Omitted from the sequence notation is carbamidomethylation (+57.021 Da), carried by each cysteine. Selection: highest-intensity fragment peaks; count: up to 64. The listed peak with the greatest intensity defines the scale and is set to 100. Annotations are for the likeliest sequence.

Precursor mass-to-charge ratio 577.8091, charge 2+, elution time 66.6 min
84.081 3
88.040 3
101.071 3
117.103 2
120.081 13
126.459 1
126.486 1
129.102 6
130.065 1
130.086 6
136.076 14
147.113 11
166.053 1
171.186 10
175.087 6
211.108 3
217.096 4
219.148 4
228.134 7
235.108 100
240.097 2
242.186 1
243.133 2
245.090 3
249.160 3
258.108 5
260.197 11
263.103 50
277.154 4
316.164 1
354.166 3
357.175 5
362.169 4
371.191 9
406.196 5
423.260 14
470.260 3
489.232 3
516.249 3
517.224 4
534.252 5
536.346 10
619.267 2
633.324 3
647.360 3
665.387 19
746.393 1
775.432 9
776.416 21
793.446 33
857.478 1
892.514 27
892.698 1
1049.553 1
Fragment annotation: y1 (147.113) | y2 (260.197) | y3 (423.260) | y4 (536.346) | y5 (665.387) | y6 (793.446) | y7 (892.514) | b2 (263.103) | b3 (362.169) | b5 (619.267) | y1-18 (129.102) | y1-17 (130.086) | y2-18 (242.186) | y6-18 (775.432) | y6-17 (776.416) | b2-18 (245.090) | a1 (88.040) | a2 (235.108) | int. VQ (228.134) | int. QE-18 (240.097) | int. EL (243.133) | int. LY-28 (249.160) | int. QE (258.108) | int. LY (277.154) | int. VQE (357.175) | int. QEL (371.191) | int. ELY (406.196) | int. VQEL (470.260) | int. QELY (534.252) | imm(K-17) (84.081) | imm(Q) (101.071) | imm(F) (120.081) | imm(Y) (136.076)
Match: DFVQELYLK - almost certain, 99%
Modified residues: none | Molecular formula: C55H83N11O16 | Calculated monoisotopic mass: 1153.6019 Da | Share of listed intensity explained: 88% | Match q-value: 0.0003 | Protein's organism: Sordaria macrospora | Observed mass: 1153.604 Da

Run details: The biological source of the sample is Sordaria macrospora. The sample: strain: R19027 (wild type); genotype: wild type; genome: PRJNA391581; material: mycelium; time: 7 days; medium: BMM liquid medium; method: trypsin digestion, pH 8. Digestion of the proteins employed trypsin.